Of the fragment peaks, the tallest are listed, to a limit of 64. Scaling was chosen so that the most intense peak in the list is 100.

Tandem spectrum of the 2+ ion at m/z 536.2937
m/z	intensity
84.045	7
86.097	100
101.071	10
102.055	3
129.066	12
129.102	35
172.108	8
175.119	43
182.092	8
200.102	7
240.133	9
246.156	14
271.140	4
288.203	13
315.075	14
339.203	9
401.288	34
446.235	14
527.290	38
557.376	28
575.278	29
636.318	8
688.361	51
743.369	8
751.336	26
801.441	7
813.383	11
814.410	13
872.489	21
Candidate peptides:
* QAAILEAEAR (99%)
Theoretical neutral mass: 1070.5720 Da; Share of listed intensity explained: 62%; Bond coverage: 7 of 9; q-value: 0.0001; Organism: Pseudomonas putida; Observed mass: 1070.573 Da
Assigned peaks:
84.045	7	E-H2O immonium
86.097	100	L/I immonium
101.071	10	a1+
102.055	3	E immonium
129.066	12	n/a
129.102	35	n/a
172.108	8	a2+
175.119	43	y1+
182.092	8	b2-H2O+
200.102	7	b2+
240.133	9	n/a
246.156	14	y2+
271.140	4	b3+
288.203	13	n/a
315.075	14	n/a
339.203	9	n/a
401.288	34	n/a
446.235	14	y4+
527.290	38	precursor-H2O++
557.376	28	n/a
575.278	29	y5+
636.318	8	n/a
688.361	51	y6+
743.369	8	n/a
751.336	26	n/a
801.441	7	y7+
813.383	11	n/a
814.410	13	n/a
872.489	21	y8+

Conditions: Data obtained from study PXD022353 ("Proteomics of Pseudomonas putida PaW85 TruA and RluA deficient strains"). Derived from Pseudomonas putida KT2440. Recorded for this sample: strain: PaW85 (KT2440 isogenic); material: whole cells; genotype: truA deletion; medium: M9 glucose + casamino acids; time: mid-log phase. Enzyme: trypsin. The data come from LTQ Orbitrap XL.